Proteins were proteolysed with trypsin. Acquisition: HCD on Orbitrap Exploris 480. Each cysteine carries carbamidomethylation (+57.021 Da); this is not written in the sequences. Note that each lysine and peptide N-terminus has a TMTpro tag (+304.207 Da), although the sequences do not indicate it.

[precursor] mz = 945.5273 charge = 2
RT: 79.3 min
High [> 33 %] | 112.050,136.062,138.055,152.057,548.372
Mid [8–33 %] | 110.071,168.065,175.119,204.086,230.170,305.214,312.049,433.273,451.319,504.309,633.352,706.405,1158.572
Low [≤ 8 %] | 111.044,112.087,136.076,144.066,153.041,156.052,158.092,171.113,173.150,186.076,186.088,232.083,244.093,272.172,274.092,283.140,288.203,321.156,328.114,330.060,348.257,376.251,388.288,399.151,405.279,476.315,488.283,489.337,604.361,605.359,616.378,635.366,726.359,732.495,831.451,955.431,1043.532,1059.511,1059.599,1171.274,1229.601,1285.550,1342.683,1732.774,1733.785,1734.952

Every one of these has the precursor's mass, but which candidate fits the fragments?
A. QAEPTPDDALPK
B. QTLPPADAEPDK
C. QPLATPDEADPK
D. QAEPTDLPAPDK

Answer A: QAEPTPDDALPK.

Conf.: near certain, 99%
Annotation:
mz,ion
305.21,cleaved tag
328.11,int(PDD)
399.15,int(PDDA)
405.28,a1
433.27,b1
451.32,y1
476.32,a2
504.31,b2
548.37,y2
605.36,a3
633.35,b3
732.50,y4
831.45,b5
1043.53,b7
1059.60,y7
1229.60,b9
1342.68,b10
Probably co-isolated: ALDQSDNDMSAVYR, 2+, precursor 944.96. Ions: y1 175.12, b2 489.34, b3 604.36, y6 726.36, y8 955.43, y11 1285.55